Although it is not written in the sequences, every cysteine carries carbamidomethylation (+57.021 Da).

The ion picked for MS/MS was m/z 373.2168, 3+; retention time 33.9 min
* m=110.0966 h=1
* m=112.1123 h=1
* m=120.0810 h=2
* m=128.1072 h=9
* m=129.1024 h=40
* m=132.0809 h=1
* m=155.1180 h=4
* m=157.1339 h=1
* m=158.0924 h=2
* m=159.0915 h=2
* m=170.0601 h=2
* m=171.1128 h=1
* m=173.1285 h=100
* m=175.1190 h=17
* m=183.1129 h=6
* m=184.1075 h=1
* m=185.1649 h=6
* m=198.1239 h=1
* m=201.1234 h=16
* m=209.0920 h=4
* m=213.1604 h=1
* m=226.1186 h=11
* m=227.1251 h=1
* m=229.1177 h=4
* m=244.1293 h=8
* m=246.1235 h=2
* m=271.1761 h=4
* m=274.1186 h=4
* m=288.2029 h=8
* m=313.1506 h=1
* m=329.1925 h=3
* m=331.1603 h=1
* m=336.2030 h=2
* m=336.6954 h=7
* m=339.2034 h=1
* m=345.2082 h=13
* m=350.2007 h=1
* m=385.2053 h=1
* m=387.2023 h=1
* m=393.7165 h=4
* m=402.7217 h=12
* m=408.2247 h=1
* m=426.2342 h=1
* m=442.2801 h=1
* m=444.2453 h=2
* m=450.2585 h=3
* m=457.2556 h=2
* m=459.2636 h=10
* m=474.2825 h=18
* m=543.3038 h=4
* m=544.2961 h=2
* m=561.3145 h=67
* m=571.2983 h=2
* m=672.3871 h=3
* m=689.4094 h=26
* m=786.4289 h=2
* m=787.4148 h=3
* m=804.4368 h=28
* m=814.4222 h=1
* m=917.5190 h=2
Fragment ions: {"y1-NH3": 158.0924, "W immonium": 159.0915, "a2": 173.1285, "y1": 175.1190, "b2-H2O": 183.1129, "internal VL-CO": 185.1649, "b2": 201.1234, "internal VL": 213.1604, "internal LD": 229.1177, "internal DK": 244.1293, "internal SW-CO": 246.1235, "y2-NH3": 271.1761, "internal SW": 274.1186, "y2": 288.2029, "internal DKS-H2O": 313.1506, "internal DKS": 331.1603, "y5-H2O^2": 336.2030, "y5-NH3^2": 336.6954, "y5^2": 345.2082, "internal SWL": 387.2023, "y6-H2O^2": 393.7165, "y6^2": 402.7217, "internal LDKS": 444.2453, "y7-H2O^2": 450.2585, "y3-NH3": 457.2556, "y7^2": 459.2636, "y3": 474.2825, "y4-H2O": 543.3038, "y4": 561.3145, "y5-NH3": 672.3871, "y5": 689.4094, "y6-H2O": 786.4289, "y6-NH3": 787.4148, "y6": 804.4368, "y7": 917.5190}
ID: TVLDKSWLR
Reliability: near certain
Modified residues: none; Precursor error: -0.5 ppm; Intensity explained: 80%; Bonds covered: 7 of 8; Order not shown by the fragments: T1-V2

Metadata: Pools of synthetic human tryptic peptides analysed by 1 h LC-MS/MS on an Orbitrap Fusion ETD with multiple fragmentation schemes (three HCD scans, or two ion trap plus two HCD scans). Sample conditions: run type: standard. Dissociation method: HCD. These are synthetic peptides, not a digest.